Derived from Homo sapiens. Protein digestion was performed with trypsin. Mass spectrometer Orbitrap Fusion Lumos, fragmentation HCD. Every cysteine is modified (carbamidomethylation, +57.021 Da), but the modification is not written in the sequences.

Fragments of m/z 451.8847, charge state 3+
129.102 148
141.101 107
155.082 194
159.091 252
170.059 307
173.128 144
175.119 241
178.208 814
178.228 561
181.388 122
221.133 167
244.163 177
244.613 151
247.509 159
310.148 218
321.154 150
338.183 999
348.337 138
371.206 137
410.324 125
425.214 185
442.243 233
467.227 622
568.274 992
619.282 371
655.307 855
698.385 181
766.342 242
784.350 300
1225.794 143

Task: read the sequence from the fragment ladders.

The precursor has m/z 451.8847 and charge 3+, which gives a neutral mass of 1352.632 Da.

y series, read from the C-terminus, beginning at water plus a proton (19.018):
y1 175.119: +156.101 = R
y2 338.183: +163.064 = Y
y3 467.227: +129.044 = E
y4 568.274: +101.047 = T
y5 655.307: +87.033 = S
y6 784.350: +129.043 = E
From the last y ion to the whole peptide (MH+): 569.29 = a gap, not read here

What the steps support is <569.29>ESTEYR; they leave the rest open.

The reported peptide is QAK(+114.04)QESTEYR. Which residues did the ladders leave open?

Gap 569.29 -> QAK(+114.04)Q (569.292)
Its calculated mass is 1352.632 Da, and the precursor gives 1352.632.

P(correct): 99%
What each peak is:
mz,ion
338.18,y2
568.27,y4
655.31,y5
467.23,y3
784.35,y6
766.34,y6-18
175.12,y1
442.24,b3
425.21,b3-17
321.15,y2-17
371.21,internal K(+114.04)Q